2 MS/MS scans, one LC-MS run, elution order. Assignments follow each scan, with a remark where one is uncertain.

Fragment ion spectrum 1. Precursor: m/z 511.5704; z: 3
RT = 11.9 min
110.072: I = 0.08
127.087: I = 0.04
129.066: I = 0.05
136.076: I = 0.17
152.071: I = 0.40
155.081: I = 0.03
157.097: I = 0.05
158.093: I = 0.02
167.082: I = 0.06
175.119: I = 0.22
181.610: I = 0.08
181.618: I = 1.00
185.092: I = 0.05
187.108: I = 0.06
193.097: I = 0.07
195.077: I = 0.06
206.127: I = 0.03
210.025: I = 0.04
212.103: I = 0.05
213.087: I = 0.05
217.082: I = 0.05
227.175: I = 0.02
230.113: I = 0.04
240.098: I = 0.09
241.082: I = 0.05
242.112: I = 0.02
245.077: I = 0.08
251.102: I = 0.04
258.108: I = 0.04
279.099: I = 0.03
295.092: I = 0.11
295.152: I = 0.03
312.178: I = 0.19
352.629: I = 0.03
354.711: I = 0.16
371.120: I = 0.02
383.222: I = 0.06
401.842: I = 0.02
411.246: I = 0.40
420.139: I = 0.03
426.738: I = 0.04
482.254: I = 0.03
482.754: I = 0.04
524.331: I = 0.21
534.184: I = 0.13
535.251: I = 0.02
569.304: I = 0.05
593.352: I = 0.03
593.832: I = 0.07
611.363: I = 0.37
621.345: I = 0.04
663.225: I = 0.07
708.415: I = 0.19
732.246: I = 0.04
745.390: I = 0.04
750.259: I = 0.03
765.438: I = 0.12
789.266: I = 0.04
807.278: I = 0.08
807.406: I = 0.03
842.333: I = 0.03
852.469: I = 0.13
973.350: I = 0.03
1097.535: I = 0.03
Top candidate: EEYEESGPSIVHR picked at isotope +1 [strong]
Explained peaks: 110.07: imm. H | 127.09: internal GP-CO | 136.08: imm. Y | 155.08: internal GP | 157.10: internal PS-CO | 158.09: y1-NH3+ | 167.08: internal PS-H2O | 175.12: y1+ | 185.09: internal PS | 206.13: y3++ | 217.08: internal ES | 241.08: b2-H2O+ | 242.11: internal SGP | 295.15: y2-NH3+ | 312.18: y2+ | 354.71: y6++ | 383.22: y7++ | 411.25: y3+ | 426.74: y8++ | 482.25: y9-H2O++ | 482.75: y9-H2O++ isotope | 524.33: y4+ | 593.35: y5-H2O+ | 611.36: y5+ | 708.42: y6+ | 765.44: y7+ | 852.47: y8+

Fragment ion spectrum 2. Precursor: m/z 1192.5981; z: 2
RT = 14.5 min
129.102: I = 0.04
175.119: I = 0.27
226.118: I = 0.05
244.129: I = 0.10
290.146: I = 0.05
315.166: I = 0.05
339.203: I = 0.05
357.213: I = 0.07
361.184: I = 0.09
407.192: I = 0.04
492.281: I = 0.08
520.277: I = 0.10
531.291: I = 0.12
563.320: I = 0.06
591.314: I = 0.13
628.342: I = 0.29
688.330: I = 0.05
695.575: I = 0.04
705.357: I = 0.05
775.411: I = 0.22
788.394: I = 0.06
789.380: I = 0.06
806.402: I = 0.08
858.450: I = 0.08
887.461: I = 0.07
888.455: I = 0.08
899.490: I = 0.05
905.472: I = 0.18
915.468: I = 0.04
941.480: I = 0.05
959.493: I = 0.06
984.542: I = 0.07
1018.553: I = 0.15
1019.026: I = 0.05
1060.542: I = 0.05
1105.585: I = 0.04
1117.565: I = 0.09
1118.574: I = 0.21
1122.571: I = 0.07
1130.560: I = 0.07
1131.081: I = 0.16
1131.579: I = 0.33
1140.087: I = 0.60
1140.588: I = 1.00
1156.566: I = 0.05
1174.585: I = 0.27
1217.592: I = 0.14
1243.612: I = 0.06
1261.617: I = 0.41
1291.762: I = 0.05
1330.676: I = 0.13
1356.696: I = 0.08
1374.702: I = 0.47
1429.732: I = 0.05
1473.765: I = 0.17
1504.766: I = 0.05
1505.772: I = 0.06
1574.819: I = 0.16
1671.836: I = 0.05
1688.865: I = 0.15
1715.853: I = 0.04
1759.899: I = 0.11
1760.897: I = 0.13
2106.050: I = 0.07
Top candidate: not identified

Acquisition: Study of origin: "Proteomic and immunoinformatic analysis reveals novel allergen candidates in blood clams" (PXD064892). Proteolytic enzyme: trypsin. Measurements were performed with Orbitrap Exploris 240 as the instrument.